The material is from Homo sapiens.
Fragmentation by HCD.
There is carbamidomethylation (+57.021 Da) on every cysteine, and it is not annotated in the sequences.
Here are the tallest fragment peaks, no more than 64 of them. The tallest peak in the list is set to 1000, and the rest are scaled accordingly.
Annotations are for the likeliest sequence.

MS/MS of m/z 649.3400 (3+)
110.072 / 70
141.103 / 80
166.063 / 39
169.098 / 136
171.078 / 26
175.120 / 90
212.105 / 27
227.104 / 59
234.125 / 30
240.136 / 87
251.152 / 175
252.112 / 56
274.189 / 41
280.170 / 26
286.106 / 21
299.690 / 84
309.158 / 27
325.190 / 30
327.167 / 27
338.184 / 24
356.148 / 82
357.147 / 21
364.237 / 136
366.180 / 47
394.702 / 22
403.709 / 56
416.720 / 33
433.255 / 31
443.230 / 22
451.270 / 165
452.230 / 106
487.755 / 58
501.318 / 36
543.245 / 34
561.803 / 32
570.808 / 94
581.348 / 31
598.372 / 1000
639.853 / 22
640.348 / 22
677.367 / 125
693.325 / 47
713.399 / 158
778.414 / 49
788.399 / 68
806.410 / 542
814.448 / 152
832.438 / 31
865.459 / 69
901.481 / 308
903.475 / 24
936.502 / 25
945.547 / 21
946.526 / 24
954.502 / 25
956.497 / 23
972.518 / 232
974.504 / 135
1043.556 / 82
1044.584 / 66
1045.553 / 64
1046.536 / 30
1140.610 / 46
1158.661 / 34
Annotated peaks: 175.120 -> y(1), 274.189 -> y(2), 501.318 -> y(4), 598.372 -> y(5), 299.690 -> y(5) 2+, 713.399 -> y(6), 814.448 -> y(7), 901.481 -> y(8), 972.518 -> y(9), 1043.556 -> y(10), 1140.610 -> y(11), 570.808 -> y(11) 2+, 251.152 -> b(2), 364.237 -> b(3), 451.270 -> b(4), 677.367 -> b(6), 806.410 -> b(7), 403.709 -> b(7) 2+, 974.504 -> b(9), 487.755 -> b(9) 2+, 581.348 -> y(5)-NH3, 954.502 -> y(9)-H2O, 561.803 -> y(11)-H2O 2+, 433.255 -> b(4)-H2O, 788.399 -> b(7)-H2O, 394.702 -> b(7)-H2O 2+, 443.230 -> b(8)-H2O 2+, 956.497 -> b(9)-H2O, 778.414 -> a(7), 141.103 -> internal-PA-CO, 169.098 -> internal-PA, 212.105 -> internal-PN, 227.104 -> internal-PE, 240.136 -> internal-PAA, 325.190 -> internal-PNI, 327.167 -> internal-PAAS, 338.184 -> internal-HLS, 356.148 -> internal-PEE, 543.245 -> internal-PAASTD, 110.072 -> imm H
Plausible peptides: {"IHLSPEEPAASTDPNIVR": "confident"}
Calculated monoisotopic mass: 1944.9905 Da
Cleavages seen: 14 of 17
Protein match: Transcription initiation factor TFIID subunit 7-like (TAF7L, Q5H9L4)
Neutral mass: 1944.998 Da